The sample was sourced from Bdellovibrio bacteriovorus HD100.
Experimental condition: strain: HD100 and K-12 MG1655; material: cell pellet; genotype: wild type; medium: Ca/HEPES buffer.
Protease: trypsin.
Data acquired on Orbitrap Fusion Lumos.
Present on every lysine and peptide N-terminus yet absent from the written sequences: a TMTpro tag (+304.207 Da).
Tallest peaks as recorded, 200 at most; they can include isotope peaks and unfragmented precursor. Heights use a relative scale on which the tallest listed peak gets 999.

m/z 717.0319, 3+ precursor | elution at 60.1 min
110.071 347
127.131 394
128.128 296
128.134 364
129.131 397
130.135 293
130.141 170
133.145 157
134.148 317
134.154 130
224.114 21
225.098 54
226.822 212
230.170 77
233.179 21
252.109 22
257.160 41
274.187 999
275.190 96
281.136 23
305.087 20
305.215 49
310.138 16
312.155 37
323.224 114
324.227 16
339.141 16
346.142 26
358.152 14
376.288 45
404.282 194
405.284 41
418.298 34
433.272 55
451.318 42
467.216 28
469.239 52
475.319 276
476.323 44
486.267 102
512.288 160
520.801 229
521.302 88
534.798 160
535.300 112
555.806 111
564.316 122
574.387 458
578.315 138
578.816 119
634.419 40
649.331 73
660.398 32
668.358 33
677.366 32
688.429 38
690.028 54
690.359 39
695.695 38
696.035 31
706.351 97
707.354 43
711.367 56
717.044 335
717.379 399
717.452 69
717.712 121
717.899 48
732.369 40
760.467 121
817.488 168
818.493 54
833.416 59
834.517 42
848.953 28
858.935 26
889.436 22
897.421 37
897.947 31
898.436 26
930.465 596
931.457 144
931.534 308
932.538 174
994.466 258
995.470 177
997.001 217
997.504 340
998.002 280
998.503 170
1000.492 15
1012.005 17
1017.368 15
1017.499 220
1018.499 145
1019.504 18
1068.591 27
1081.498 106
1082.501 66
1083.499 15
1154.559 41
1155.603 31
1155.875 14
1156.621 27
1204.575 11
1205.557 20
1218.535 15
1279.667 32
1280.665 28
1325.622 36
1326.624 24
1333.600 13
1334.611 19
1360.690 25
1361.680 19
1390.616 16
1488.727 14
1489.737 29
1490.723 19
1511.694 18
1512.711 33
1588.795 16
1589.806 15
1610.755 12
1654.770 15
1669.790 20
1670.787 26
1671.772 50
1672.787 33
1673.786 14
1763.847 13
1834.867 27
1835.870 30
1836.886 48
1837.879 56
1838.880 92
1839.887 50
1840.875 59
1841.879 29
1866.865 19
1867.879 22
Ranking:
1. VAVWGNHSPTM(ox)YPDVR | confident
Theoretical neutral mass: 2148.0747 Da
Intensity explained: 63%
Backbone bonds with an ion: 13 of 15
From protein: Malate dehydrogenase (mdh, P61973)
Location: 186-201
Protein's organism: Bdellovibrio bacteriovorus
Precursor neutral mass: 2148.074 Da
Residues the ladder does not order: P13-D14, V15-R16
Marked peaks: 274.19 [y2]; 486.27 [y4]; 649.33 [y5]; 897.42 [y7]; 994.47 [y8]; 1081.50 [y9]; 404.28 [b1]; 475.32 [b2]; 574.39 [b3]; 760.47 [b4]; 817.49 [b5]; 931.53 [b6]; 1068.59 [b7]; 534.80 [b7++]; 578.32 [b8++]; 677.37 [b10++]; 257.16 [y2-NH3]; 469.24 [y4-NH3]; 732.37 [y6-CH4SO]; 833.42 [y7-CH4SO]; 930.47 [y8-CH4SO]; 1017.50 [y9-CH4SO]; 1154.56 [y10-CH4SO]; 1325.62 [y12-CH4SO]; 1511.69 [y13-CH4SO]; 668.36 [b10-H2O++]; 376.29 [a1]; 695.70 [prec-CH4SO+++]; 224.11 [internal NH-CO]; 225.10 [internal HS]; 252.11 [internal NH]; 312.16 [internal PDV]; 339.14 [internal NHS]; 346.14 [internal PTM(ox)]; 358.15 [internal WGN]; 110.07 [Imm-H]; 305.22 [intact tag]; 127.13 [tag reporter]; 128.13 [tag reporter]; 128.13 [tag reporter]; 129.13 [tag reporter]; 130.14 [tag reporter]; 130.14 [tag reporter]; 133.15 [tag reporter]; 134.15 [tag reporter]; 134.15 [tag reporter]; 275.19 [y2 isotope]; 405.28 [b1 isotope]; 476.32 [b2 isotope]; 535.30 [b7++ isotope]; 578.82 [b8++ isotope]; 696.04 [prec-CH4SO+++ isotope]; 818.49 [b5 isotope]; 932.54 [b6 isotope]; 995.47 [y8 isotope]; 1018.50 [y9-CH4SO isotope]; 1019.50 [y9-CH4SO 2nd isotope]; 1082.50 [y9 isotope]; 1083.50 [y9 2nd isotope]; 1326.62 [y12-CH4SO isotope]